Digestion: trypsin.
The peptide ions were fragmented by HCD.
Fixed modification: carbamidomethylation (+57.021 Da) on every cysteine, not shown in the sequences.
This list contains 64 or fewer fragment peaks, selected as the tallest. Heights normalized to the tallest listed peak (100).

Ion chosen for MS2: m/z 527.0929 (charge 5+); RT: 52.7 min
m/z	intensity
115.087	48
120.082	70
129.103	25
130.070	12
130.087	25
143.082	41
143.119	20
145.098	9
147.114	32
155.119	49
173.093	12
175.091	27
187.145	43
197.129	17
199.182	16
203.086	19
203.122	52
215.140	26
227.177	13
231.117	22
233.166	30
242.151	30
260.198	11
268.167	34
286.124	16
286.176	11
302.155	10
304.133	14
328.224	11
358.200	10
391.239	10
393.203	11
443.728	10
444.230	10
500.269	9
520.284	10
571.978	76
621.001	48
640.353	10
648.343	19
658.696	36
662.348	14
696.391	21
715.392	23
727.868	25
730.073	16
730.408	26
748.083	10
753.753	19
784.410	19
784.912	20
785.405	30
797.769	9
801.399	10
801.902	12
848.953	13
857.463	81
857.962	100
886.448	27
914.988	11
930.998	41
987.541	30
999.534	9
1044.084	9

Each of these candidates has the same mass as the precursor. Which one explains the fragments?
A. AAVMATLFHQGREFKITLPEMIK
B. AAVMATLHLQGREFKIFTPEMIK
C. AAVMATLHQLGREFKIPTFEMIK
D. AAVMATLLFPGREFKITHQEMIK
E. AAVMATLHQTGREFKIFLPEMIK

It's D: AAVMATLLFPGREFKITHQEMIK. Matched fragment ions of the b and y series: 14 for A, 13 for B, 13 for C, 24 for D and 14 for E.

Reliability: 99%
Peak identities: 147.114 y1, 260.198 y2, 391.239 y3, 520.284 y4, 648.343 y5, 785.405 y6, 393.203 y6^2+, 886.448 y7, 443.728 y7^2+, 999.534 y8, 500.269 y8^2+, 857.463 y14^2+, 571.978 y14^3+, 930.998 y15^2+, 621.001 y15^3+, 987.541 y16^2+, 658.696 y16^3+, 1044.084 y17^2+, 696.391 y17^3+, 730.073 y18^3+, 753.753 y19^3+, 143.082 b2, 242.151 b3, 444.230 b5, 129.103 y1-18, 130.087 y1-17, 848.953 y14-17^2+, 640.353 b7-18, 115.087 a2, 145.098 int. AT-28, 173.093 int. AT, 175.091 int. MA-28, 187.145 int. TL-28, 197.129 int. TL-18, 199.182 int. LL-28, 203.086 int. MA, 203.122 int. VM-28, 215.140 int. TL, 227.177 int. LL, 231.117 int. VM, 268.167 int. ATL-18, 286.124 int. MAT-18, 286.176 int. ATL, 302.155 int. AVM, 304.133 int. MAT, 328.224 int. TLL, 715.392 int. PGREFK, 120.082 immonium F, 730.408 y18^3+ iso1, 857.962 y14^2+ iso1